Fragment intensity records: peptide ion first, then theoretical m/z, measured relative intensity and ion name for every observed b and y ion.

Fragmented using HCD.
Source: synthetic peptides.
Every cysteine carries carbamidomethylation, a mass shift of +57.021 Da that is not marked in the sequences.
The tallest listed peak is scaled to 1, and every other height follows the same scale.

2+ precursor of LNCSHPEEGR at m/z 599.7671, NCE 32
BEGIN PEAKS
971.400[0.24] y8+
967.394[0.06] b8+
811.369[0.22] y7+
724.337[0.25] y6+
612.256[0.16] b5+
587.278[1.00] y5+
543.225[0.34] y9++
486.204[0.31] y8++
388.165[0.08] b3+
362.672[0.08] y6++
361.183[0.08] y3+
232.140[0.23] y2+
228.134[0.13] b2+
END PEAKS

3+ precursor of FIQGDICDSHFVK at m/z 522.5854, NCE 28
BEGIN PEAKS
1177.531[0.06] y10+
892.398[0.52] y7+
732.367[0.30] y6+
709.840[0.27] y12++
653.298[1.00] y11++
617.341[0.22] y5+
589.269[0.61] y10++
530.309[0.06] y4+
503.245[0.25] y8++
446.703[0.17] y7++
261.160[0.33] b2+
246.181[0.09] y2+
147.113[0.38] y1+
END PEAKS

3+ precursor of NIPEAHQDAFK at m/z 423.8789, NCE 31
BEGIN PEAKS
945.442[0.35] y8+
816.400[0.60] y7+
745.363[0.40] y6+
608.304[0.37] y5+
521.751[1.00] y9++
480.245[0.21] y4+
473.225[0.14] y8++
408.704[0.25] y7++
373.185[0.29] y6++
365.218[0.33] y3+
294.181[0.35] y2+
228.134[0.22] b2+
183.113[0.64] y3++
147.113[0.68] y1+
END PEAKS

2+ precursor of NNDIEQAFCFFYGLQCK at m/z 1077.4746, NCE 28
BEGIN PEAKS
1697.745[0.14] y13+
1568.703[0.12] y12+
1369.607[0.89] y10+
1222.538[0.63] y9+
1062.508[0.39] y8+
932.411[0.14] b8+
915.439[0.38] y7+
785.342[0.25] b7+
768.371[0.57] y6+
605.308[0.77] y5+
586.247[0.12] b5+
548.286[0.15] y4+
457.204[0.41] b4+
435.202[0.29] y3+
344.120[1.00] b3+
307.143[0.13] y2+
229.093[0.36] b2+
END PEAKS

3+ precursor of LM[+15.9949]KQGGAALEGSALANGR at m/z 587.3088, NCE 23
BEGIN PEAKS
1230.615[0.02] b13+
1072.546[0.03] b11+
1058.559[0.02] y11+
1015.524[0.07] b10+
987.522[0.05] y10+
886.482[0.17] b9+
874.438[0.49] y9+
823.918[0.04] y17++
773.397[0.27] b8+
750.400[0.15] y16++
745.395[1.00] y8+
707.872[0.08] b15++
702.360[0.07] b7+
688.374[0.28] y7+
686.352[0.01] y15++
672.353[0.23] b14++
615.811[0.38] b13++
601.342[0.37] y6+
593.812[0.01] y13++
580.292[0.23] b12++
574.302[0.02] b5+
536.776[0.27] b11++
530.305[0.69] y5+
529.783[0.03] y11++
517.280[0.04] b4+
508.266[0.78] b10++
494.265[0.28] y10++
443.744[0.42] b9++
437.723[0.12] y9++
417.220[0.67] y4+
389.222[0.01] b3+
387.202[0.26] b8++
373.201[0.10] y8++
351.684[0.04] b7++
346.183[0.19] y3+
344.690[0.03] y7++
301.174[0.02] y6++
265.656[0.04] y5++
261.127[0.10] b2+
232.140[0.08] y2+
175.119[0.01] y1+
END PEAKS

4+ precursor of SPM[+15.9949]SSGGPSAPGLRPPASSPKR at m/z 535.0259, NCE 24
BEGIN PEAKS
875.356[0.07] b10+
804.319[0.05] b9+
710.905[0.05] y14++
667.389[0.08] y13++
651.671[0.03] y20+++
631.870[1.00] y12++
620.234[0.07] b7+
602.659[0.03] y19+++
583.344[0.07] y11++
574.331[0.02] y5+
544.637[0.03] y17+++
506.623[0.06] y15+++
445.261[0.07] y13+++
421.582[0.64] y12+++
185.092[0.02] b2+
175.119[0.02] y1+
END PEAKS

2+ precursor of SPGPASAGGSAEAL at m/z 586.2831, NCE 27
BEGIN PEAKS
1040.464[0.31] b13+
969.427[1.00] b12+
840.385[0.58] b11+
769.348[0.35] b10+
682.315[0.11] b9+
625.294[0.07] b8+
568.273[0.12] b7+
497.235[0.09] b6+
410.203[0.10] b5+
332.182[0.05] y3+
203.139[0.82] y2+
185.092[0.02] b2+
132.102[0.47] y1+
END PEAKS

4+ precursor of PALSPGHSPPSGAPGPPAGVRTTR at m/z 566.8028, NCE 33
BEGIN PEAKS
1156.575[0.02] b13+
1108.622[0.01] y11+
1085.537[0.01] b12+
948.495[0.02] y20++
899.969[0.02] y19++
871.458[0.01] y18++
802.929[0.16] y17++
759.413[0.56] y16++
747.378[0.12] b8+
723.050[0.12] y23+++
710.886[0.47] y15++
699.371[0.07] y22+++
662.360[0.28] y14++
661.677[0.15] y21+++
660.346[0.05] b7+
632.666[0.24] y20+++
627.317[0.07] b14++
618.844[0.13] y13++
600.315[0.02] y19+++
590.333[0.04] y12++
581.308[0.03] y18+++
578.791[0.02] b13++
554.815[0.68] y11++
543.272[0.03] b12++
535.622[0.01] y17+++
523.287[0.04] b6+
514.762[0.01] b11++
506.611[1.00] y16+++
506.288[0.14] y10++
477.778[0.09] y9++
474.260[0.13] y15+++
429.251[0.02] y8++
422.719[0.03] b9++
374.193[0.11] b8++
370.212[0.19] y11+++
369.213[0.07] b4+
330.677[0.10] b7++
318.854[0.04] y9+++
282.181[0.09] b3+
175.119[0.04] y1+
169.097[0.31] b2+
END PEAKS

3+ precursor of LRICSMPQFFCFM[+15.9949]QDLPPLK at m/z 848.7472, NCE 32
BEGIN PEAKS
1558.743[0.03] y12+
1440.658[0.04] b11+
1411.675[0.06] y11+
1280.628[0.12] b10+
1264.606[0.11] y10+
1133.559[0.20] b9+
1104.576[0.09] y9+
986.491[0.30] b8+
957.507[0.07] y8+
810.472[0.08] y7+
761.380[0.50] b6+
682.413[0.04] y6+
630.339[0.09] b5+
567.386[0.10] y5+
567.283[0.08] b9++
493.749[0.03] b8++
454.302[1.00] y4+
357.250[0.18] y3+
147.113[0.13] y1+
END PEAKS

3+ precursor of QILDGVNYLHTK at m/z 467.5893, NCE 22
BEGIN PEAKS
1046.526[0.02] y9+
931.500[0.03] y8+
874.478[0.01] y7+
775.410[0.37] y6+
740.394[0.03] b7+
661.367[0.23] y5+
636.851[0.06] y11++
627.828[0.02] b11++
626.351[0.04] b6+
580.309[0.96] y10++
577.304[0.01] b10++
527.282[0.13] b5+
523.767[1.00] y9++
498.303[0.22] y4+
470.261[0.01] b4+
466.253[0.55] y8++
437.743[0.06] y7++
388.208[0.31] y6++
385.219[0.15] y3+
355.234[0.01] b3+
331.187[0.06] y5++
249.655[0.02] y4++
248.160[0.09] y2+
242.150[0.10] b2+
193.113[0.01] y3++
147.113[0.03] y1+
END PEAKS

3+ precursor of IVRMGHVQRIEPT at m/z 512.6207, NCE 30
BEGIN PEAKS
842.473[0.13] y7+
793.450[0.01] b7+
743.405[0.23] y6+
711.885[0.11] y12++
708.898[0.01] b12++
694.382[0.24] b6+
662.351[0.08] y11++
660.372[1.00] b11++
615.346[0.05] y5+
595.851[0.07] b10++
584.301[0.01] y10++
557.323[0.06] b5+
539.309[0.12] b9++
518.780[0.01] y9++
500.301[0.01] b4+
490.270[0.02] y8++
461.258[0.03] b8++
459.245[0.01] y4+
421.740[0.03] y7++
397.229[0.08] b7++
369.261[0.01] b3+
347.694[0.36] b6++
346.161[0.01] y3+
217.118[0.49] y2+
213.160[0.02] b2+
185.134[0.01] b3++
120.066[0.05] y1+
END PEAKS

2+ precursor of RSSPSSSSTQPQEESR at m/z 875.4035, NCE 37
BEGIN PEAKS
1593.699[0.35] y15+
1575.688[0.12] b15+
1506.667[0.25] y14+
1488.656[0.37] b14+
1419.635[0.28] y13+
1359.614[0.22] b13+
1322.582[0.09] y12+
1235.550[0.12] y11+
1230.571[0.13] b12+
1148.518[0.15] y10+
1061.486[0.15] y9+
1005.460[0.95] b10+
974.454[0.11] y8+
877.401[0.20] b9+
873.406[0.14] y7+
776.353[0.11] b8+
745.348[0.63] y6+
710.321[0.17] y13++
689.321[0.12] b7+
602.289[0.07] b6+
520.236[0.13] y4+
515.257[0.05] b5+
391.194[0.36] y3+
331.172[0.18] b3+
262.151[1.00] y2+
244.140[0.15] b2+
175.119[0.45] y1+
END PEAKS

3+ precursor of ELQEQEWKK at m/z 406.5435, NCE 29
BEGIN PEAKS
847.431[0.14] y6+
718.388[0.31] y5+
590.330[0.55] y4+
544.790[0.07] y8++
488.248[0.31] y7++
461.287[0.86] y3+
424.219[0.34] y6++
359.698[0.34] y5++
275.208[0.61] y2+
231.147[0.08] y3++
147.113[1.00] y1+
END PEAKS